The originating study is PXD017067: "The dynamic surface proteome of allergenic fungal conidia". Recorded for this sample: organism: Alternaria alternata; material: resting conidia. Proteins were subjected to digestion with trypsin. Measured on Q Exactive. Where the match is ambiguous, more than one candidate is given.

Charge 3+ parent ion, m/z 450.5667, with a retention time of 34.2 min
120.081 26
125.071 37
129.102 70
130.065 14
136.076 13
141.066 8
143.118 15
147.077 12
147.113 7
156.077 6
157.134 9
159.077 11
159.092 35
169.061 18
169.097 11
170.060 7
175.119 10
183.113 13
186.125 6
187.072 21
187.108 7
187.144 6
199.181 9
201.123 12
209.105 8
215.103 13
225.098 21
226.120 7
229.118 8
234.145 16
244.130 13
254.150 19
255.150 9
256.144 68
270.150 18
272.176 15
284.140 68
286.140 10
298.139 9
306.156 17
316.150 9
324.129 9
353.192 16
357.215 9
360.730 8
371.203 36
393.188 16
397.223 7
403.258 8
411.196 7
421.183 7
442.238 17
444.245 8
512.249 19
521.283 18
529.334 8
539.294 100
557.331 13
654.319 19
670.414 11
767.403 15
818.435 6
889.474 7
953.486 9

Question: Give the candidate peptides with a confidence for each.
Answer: EGIPWIDPAHSK [very strong]

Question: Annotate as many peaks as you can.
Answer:
  147.113 y1
  234.145 y2
  371.203 y3
  442.238 y4
  539.294 y5
  270.150 y5++
  654.319 y6
  767.403 y7
  953.486 y8
  187.072 b2
  129.102 y1-H2O
  353.192 y3-H2O
  521.283 y5-H2O
  169.061 b2-H2O
  159.077 a2
  306.156 internal-PAH
  393.188 internal-PAHS
  397.223 internal-IPW
  421.183 internal-DPAH
  512.249 internal-PWID
  159.092 W immonium